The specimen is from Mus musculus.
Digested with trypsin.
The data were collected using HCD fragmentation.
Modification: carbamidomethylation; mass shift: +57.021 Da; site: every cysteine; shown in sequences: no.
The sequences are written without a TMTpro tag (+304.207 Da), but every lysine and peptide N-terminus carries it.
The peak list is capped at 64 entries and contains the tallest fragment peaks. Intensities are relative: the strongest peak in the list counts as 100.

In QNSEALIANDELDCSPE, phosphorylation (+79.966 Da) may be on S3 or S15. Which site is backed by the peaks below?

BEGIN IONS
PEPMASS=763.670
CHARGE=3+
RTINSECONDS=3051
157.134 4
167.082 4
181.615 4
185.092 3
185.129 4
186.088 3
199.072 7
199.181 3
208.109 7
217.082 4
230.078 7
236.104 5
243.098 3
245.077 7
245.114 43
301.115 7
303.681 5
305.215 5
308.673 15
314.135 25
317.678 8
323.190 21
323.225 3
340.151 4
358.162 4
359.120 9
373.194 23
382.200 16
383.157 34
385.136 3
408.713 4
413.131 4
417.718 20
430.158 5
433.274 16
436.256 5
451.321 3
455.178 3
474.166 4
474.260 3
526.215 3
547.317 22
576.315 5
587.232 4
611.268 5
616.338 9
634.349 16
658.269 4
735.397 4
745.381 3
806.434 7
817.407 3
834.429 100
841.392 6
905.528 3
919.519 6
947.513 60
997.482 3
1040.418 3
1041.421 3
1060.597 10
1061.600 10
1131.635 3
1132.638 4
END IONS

S15 accounts for b3 at 634.349, b5 at 834.429 and b6 at 947.513, which S3 cannot do. The modification is on S15: QNSEALIANDELDCS(ph)PE.

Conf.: almost certain, 99%
Ions assigned:
internal AL-CO: 157.134
internal AL: 185.129
internal AN: 186.088
internal SE-H2O: 199.072
internal SE: 217.082
internal ND: 230.078
internal DE: 245.077
y2: 245.114
internal AND: 301.115
cleaved tag: 305.215
y3-H3PO4: 314.135
internal DEL-H2O: 340.151
internal DEL: 358.162
internal NDE: 359.120
internal ANDE: 430.158
b1: 433.274
y4-H3PO4: 474.166
b2: 547.317
b3-H2O: 616.338
b3: 634.349
b4-H2O: 745.381
a5: 806.434
b5-NH3: 817.407
b5: 834.429
a6: 919.519
b6: 947.513
b7: 1060.597
b7 13C: 1061.600
b8: 1131.635
b8 13C: 1132.638